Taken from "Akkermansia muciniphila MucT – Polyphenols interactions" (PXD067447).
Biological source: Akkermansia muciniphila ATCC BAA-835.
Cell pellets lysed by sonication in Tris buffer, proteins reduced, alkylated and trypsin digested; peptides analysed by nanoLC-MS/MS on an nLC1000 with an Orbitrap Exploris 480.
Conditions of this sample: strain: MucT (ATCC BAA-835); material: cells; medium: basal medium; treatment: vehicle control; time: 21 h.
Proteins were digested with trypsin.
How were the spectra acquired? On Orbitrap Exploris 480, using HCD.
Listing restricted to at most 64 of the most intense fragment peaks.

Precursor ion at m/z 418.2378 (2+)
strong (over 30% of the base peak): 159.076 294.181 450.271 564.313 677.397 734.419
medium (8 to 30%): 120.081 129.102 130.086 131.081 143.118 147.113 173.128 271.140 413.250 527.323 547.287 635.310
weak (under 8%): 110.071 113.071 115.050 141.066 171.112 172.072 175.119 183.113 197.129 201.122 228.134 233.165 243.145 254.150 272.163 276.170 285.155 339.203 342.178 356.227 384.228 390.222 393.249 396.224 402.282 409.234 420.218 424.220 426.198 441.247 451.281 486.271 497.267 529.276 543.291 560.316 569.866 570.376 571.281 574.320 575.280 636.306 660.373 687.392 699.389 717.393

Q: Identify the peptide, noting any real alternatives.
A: TGLNGVFK - 99%

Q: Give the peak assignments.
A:
147.113: y(1)+
294.181: y(2)+
393.249: y(3)+
450.271: y(4)+
564.313: y(5)+
677.397: y(6)+
339.203: y(6)++
734.419: y(7)+
159.076: b(2)+
272.163: b(3)+
129.102: y(1)-H2O+
130.086: y(1)-NH3+
276.170: y(2)-H2O+
547.287: y(5)-NH3+
660.373: y(6)-NH3+
717.393: y(7)-NH3+
141.066: b(2)-H2O+
254.150: b(3)-H2O+
426.198: b(5)-NH3+
131.081: a(2)+
409.234: p-H2O++
143.118: internal GL-CO
171.112: internal GL
172.072: internal NG
228.134: internal LN
271.140: internal NGV
285.155: internal GLN
342.178: internal GLNG
120.081: imm F

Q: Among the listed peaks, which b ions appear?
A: b2 and b3.

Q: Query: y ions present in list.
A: y1, y2, y3, y4, y5, y6 and y7.